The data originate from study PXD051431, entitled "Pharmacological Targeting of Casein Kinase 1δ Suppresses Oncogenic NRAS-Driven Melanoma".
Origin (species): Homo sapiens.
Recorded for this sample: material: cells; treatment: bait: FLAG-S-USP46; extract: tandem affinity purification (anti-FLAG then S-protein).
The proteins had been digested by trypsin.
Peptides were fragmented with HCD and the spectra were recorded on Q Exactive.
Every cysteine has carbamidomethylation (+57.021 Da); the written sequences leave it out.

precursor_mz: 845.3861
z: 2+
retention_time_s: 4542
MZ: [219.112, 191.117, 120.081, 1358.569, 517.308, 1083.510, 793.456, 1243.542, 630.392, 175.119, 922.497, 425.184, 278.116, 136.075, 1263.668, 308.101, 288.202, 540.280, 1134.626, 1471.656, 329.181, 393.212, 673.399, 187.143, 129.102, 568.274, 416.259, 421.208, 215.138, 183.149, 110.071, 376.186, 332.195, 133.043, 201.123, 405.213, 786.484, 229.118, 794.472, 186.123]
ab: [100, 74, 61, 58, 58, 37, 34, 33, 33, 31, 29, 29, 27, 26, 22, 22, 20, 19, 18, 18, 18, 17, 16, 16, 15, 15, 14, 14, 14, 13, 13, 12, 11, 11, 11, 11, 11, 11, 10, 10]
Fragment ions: nothing assigned
Possible peptides: no reliable match
Measured neutral mass: 1688.758 Da